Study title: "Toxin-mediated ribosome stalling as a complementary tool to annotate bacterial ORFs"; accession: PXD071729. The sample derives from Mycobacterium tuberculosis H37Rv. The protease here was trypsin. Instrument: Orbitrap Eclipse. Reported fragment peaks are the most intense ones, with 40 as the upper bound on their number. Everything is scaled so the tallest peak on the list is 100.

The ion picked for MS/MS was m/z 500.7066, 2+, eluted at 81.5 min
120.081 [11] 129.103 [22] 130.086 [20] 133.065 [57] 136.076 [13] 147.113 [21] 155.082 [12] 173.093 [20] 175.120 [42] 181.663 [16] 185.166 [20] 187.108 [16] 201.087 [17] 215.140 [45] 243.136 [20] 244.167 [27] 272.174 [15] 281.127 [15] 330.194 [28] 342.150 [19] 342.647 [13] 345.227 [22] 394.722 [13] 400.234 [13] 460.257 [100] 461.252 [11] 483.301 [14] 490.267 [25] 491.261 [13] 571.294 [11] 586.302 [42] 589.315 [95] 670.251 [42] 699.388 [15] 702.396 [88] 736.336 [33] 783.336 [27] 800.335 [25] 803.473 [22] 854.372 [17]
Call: AESFDEM[Oxidation]R (confidence 90%)
Modified residues: oxidation on M7 | Chemical formula: C40H61N11O17S | Error: +1.9 ppm | Bond coverage: 2 of 7 | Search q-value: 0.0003 | Protein: Bacterioferritin BfrA (bfr, P9WPQ9)
Fragment ions: y1 175.120, y6 800.335, a2 173.093, b2 201.087, imm(F) 120.081